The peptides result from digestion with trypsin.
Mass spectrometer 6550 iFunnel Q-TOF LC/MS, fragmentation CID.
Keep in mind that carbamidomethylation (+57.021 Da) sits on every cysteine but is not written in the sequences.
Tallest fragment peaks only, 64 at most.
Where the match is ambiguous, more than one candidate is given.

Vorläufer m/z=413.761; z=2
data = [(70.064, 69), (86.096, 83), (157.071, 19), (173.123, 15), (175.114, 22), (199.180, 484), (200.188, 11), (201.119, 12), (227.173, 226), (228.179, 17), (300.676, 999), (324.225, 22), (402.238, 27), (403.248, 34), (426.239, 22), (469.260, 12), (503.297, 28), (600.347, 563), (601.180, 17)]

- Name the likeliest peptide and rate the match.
  LIPTLNR
Confidence: 85%
Close rivals: -

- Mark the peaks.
  y5++: 300.676
y5+: 600.347
a2+: 199.180
b2+: 227.173
imm. L/I: 86.096
imm. P: 70.064
y4+: 503.297
y3+: 402.238
b3+: 324.225
b2+ M+1: 228.179

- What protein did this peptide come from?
  Protein groES (L484_010016, W9QG08, Morus notabilis), residues 6 to 12.

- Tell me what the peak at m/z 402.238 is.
  The signal at m/z 402.238 corresponds to y3+, namely the last 3 residues (LNR), charge 1+.